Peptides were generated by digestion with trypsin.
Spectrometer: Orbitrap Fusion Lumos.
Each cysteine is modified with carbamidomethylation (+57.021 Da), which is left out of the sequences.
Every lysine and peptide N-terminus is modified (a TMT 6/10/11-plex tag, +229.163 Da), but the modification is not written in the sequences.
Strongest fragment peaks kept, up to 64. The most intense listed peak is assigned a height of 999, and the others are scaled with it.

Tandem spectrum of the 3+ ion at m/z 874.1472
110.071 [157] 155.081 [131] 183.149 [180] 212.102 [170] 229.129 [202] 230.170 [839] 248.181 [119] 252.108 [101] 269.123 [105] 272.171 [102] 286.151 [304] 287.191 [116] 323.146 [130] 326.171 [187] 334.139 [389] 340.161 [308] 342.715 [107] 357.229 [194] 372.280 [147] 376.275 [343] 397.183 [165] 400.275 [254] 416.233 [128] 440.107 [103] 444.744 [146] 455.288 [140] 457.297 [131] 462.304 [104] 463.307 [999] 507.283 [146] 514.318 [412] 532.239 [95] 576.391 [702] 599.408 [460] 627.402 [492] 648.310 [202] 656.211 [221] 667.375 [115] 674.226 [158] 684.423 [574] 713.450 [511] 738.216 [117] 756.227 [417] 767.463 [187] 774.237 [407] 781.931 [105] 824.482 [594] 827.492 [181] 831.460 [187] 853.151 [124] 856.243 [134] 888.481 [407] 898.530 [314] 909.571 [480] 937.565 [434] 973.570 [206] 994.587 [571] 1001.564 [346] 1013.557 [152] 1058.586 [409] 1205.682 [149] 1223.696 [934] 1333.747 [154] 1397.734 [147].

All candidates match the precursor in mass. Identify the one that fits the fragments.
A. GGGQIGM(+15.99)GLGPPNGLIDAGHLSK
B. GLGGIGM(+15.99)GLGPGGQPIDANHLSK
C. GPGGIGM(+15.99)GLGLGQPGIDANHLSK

Option B.

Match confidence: 99%
Fragment annotation: 376.275 -> y1 | 463.307 -> y2 | 576.391 -> y3 | 713.450 -> y4 | 357.229 -> y4^2 | 827.492 -> y5 | 898.530 -> y6 | 1013.557 -> y7 | 507.283 -> y7^2 | 1223.696 -> y9 | 781.931 -> y13^2 | 287.191 -> b1 | 400.275 -> b2 | 457.297 -> b3 | 514.318 -> b4 | 627.402 -> b5 | 684.423 -> b6 | 831.460 -> b7 | 888.481 -> b8 | 1001.564 -> b9 | 1058.586 -> b10 | 1397.734 -> b14 | 1205.682 -> y9-18 | 1333.747 -> y10-18 | 667.375 -> y10-18^2 | 767.463 -> b7-64 | 824.482 -> b8-64 | 937.565 -> b9-64 | 994.587 -> b10-64 | 372.280 -> a2 | 599.408 -> a5 | 973.570 -> a9 | 155.081 -> int. GP | 212.102 -> int. GPG | 252.108 -> int. NH | 269.123 -> int. GPGG | 323.146 -> int. ANH | 326.171 -> int. PID | 340.161 -> int. PGGQ | 648.310 -> int. PIDANH | 110.071 -> Imm-H | 230.170 -> intact tag